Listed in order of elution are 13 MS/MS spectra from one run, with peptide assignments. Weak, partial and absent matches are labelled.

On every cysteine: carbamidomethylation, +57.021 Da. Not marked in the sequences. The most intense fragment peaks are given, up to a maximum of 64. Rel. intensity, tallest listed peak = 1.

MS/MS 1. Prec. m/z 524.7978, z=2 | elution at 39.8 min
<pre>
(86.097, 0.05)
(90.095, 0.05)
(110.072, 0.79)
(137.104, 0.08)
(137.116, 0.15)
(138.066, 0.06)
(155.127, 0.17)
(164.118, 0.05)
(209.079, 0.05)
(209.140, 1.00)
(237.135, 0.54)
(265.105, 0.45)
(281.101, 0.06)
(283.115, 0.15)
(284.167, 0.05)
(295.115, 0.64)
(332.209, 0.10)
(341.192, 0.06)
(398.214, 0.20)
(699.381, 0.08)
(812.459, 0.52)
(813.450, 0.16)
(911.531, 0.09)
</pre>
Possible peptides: not identified

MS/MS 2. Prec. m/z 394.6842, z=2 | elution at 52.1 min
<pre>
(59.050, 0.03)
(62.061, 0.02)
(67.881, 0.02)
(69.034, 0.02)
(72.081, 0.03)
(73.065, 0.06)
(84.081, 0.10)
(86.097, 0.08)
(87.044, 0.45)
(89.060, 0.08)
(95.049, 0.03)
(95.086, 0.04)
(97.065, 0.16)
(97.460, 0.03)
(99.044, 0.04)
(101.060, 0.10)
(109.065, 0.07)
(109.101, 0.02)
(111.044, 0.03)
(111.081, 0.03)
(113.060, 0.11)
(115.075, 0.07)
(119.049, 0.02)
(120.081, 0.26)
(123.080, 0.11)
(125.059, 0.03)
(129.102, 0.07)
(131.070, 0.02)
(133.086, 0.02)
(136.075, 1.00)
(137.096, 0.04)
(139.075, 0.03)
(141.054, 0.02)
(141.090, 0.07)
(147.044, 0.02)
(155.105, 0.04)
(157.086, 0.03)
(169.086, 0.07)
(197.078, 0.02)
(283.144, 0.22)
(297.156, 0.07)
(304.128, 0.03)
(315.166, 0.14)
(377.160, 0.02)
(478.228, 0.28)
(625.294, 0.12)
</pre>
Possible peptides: unidentified

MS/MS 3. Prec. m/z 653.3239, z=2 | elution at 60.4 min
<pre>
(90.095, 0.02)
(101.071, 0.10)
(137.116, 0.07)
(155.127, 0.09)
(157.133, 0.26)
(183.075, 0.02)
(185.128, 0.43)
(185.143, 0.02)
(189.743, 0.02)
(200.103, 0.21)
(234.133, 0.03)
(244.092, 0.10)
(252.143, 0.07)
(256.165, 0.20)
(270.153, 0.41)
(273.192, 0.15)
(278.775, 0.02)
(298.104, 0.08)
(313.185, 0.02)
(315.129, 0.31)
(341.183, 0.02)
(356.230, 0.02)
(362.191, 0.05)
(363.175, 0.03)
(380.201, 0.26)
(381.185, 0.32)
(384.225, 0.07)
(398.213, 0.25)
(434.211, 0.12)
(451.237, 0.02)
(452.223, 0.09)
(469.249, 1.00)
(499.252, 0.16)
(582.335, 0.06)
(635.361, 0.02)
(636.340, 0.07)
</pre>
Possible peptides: none found

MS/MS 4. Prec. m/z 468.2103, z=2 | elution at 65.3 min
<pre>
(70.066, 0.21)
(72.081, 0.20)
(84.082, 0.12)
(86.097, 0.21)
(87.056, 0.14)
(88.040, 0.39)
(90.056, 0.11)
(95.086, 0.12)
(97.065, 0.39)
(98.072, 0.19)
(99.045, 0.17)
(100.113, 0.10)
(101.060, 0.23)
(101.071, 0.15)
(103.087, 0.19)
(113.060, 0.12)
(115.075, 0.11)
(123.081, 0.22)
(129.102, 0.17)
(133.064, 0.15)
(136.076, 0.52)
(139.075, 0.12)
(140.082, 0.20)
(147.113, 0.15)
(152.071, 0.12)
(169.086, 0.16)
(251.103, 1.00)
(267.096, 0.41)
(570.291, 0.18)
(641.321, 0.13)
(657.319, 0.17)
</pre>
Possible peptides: none found

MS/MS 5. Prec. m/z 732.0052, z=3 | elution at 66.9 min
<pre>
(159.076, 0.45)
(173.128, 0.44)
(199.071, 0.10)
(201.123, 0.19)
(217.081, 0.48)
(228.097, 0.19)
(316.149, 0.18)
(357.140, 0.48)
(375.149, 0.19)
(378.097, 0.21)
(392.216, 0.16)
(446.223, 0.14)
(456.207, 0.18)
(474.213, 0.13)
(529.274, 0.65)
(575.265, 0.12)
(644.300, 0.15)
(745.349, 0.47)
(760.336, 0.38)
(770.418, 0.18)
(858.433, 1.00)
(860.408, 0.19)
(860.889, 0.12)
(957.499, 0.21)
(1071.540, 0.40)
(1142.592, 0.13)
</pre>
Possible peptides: unknown

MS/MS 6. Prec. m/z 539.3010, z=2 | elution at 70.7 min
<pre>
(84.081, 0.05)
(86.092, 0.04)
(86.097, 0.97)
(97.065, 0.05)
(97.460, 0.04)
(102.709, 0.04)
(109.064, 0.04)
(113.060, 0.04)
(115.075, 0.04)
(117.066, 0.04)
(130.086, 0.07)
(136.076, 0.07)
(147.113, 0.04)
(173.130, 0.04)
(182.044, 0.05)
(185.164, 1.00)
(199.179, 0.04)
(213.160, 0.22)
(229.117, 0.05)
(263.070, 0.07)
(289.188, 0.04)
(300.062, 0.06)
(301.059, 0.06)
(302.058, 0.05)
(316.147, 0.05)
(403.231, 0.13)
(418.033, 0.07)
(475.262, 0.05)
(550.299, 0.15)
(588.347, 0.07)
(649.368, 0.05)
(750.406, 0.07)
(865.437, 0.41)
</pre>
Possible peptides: no confident match

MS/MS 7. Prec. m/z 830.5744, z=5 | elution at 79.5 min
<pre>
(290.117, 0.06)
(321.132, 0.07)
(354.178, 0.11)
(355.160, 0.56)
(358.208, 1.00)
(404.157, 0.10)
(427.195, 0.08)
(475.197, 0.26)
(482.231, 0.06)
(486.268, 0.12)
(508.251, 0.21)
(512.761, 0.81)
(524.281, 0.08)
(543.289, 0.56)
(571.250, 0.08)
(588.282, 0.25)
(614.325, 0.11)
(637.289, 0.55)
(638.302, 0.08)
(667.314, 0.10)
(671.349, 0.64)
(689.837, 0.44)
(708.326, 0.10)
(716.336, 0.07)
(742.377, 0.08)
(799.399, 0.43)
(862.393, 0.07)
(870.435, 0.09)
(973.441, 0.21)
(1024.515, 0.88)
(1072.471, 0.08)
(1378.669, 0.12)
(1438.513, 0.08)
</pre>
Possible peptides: unknown

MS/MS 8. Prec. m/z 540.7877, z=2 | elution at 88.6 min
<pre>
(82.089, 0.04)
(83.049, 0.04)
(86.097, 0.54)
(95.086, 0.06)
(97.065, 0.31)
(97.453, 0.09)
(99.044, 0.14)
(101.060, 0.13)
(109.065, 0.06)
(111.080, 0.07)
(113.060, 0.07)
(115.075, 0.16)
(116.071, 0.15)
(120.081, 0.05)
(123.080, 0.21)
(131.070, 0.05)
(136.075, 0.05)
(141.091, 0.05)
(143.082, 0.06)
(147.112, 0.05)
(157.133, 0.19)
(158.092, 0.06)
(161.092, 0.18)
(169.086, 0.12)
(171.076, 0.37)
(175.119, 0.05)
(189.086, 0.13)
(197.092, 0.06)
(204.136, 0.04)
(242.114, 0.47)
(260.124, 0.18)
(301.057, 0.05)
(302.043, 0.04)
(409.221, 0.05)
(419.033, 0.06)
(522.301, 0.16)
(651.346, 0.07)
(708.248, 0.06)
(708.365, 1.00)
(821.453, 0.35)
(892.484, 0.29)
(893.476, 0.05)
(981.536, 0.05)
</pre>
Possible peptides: no peptide assigned

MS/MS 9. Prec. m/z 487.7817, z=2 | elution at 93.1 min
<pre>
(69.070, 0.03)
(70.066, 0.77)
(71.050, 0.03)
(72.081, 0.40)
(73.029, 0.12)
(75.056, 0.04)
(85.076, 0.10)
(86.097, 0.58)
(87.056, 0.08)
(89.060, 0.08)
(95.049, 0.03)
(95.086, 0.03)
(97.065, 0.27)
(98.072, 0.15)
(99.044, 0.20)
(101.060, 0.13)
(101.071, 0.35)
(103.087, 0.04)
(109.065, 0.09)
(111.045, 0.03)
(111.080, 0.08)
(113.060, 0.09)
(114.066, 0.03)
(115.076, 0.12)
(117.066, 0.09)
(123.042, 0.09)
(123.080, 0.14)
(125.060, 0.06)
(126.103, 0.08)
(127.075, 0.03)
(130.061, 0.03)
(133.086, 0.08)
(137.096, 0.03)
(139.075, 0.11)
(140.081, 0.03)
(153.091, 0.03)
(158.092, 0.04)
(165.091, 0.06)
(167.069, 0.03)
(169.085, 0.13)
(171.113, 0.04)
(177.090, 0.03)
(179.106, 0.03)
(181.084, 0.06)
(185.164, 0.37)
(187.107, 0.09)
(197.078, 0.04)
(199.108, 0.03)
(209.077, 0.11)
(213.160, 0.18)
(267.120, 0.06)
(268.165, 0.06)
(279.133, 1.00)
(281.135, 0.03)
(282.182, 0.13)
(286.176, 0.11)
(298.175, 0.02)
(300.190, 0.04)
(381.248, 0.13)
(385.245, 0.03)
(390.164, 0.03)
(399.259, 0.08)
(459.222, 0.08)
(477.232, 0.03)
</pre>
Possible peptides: not identified

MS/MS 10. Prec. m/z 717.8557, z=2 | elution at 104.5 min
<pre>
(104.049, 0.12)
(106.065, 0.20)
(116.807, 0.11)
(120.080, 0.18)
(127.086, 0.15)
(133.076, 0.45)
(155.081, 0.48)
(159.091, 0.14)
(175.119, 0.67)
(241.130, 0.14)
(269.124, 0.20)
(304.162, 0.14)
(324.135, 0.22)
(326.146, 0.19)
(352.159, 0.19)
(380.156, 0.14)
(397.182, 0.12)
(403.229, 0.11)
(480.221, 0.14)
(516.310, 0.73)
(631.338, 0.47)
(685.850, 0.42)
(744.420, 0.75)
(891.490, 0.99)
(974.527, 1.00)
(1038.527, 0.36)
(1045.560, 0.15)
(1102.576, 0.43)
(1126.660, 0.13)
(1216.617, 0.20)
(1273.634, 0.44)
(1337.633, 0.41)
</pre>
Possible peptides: unidentified

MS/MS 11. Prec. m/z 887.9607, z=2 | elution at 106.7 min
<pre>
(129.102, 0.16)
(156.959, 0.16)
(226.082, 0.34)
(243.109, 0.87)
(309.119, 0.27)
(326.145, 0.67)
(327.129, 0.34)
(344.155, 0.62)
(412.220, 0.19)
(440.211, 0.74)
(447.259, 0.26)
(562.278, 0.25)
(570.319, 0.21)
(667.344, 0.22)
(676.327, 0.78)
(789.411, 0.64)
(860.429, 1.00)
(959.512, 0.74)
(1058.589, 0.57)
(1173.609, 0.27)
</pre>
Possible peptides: no confident match

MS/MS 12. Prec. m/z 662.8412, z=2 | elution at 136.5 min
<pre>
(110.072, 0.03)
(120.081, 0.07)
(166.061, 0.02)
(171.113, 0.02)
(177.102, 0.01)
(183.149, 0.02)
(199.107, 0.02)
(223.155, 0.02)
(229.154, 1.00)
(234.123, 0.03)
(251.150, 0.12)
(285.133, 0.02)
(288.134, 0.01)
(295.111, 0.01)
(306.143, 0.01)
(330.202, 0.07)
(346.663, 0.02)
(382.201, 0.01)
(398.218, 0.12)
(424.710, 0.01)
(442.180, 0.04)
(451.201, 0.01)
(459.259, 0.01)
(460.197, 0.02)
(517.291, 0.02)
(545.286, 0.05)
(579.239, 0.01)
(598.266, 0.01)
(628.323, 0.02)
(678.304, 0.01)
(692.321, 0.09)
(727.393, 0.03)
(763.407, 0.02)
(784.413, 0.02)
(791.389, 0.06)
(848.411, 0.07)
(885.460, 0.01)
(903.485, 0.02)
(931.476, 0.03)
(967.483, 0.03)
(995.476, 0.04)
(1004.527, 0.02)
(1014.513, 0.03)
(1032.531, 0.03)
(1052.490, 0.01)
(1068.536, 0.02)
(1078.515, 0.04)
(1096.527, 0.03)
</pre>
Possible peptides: unknown

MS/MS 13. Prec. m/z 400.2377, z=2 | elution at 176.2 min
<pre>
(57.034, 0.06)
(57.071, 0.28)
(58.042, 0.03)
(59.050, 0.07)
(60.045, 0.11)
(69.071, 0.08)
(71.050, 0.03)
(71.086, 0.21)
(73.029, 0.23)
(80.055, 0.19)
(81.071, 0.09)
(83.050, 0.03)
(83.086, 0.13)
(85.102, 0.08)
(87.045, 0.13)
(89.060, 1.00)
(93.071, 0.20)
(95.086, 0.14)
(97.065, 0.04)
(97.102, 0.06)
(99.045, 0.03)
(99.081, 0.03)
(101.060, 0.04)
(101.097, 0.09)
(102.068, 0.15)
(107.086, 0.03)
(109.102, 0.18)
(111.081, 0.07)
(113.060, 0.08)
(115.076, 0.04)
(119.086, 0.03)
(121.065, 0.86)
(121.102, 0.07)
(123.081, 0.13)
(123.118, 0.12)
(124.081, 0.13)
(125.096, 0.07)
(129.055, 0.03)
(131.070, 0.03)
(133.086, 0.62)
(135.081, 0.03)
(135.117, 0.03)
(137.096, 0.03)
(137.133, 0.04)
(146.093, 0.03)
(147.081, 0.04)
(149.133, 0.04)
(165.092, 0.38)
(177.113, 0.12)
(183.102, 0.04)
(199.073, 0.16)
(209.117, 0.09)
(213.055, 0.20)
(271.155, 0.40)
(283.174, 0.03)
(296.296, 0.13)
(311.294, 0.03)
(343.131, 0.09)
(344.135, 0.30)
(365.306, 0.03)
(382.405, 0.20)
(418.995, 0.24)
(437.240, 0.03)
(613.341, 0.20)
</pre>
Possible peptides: unassigned

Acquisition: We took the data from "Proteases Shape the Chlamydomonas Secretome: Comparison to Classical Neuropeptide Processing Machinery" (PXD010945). The sample originates from Chlamydomonas reinhardtii. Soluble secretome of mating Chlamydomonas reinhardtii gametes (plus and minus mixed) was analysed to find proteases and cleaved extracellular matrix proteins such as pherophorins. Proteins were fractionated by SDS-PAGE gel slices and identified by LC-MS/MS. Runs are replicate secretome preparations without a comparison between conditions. Experimental condition: material: soluble secretome of mating gametes; extract: SDS-PAGE gel slice, tryptic digest. Digestion was done with trypsin. The spectra were recorded on Orbitrap Fusion.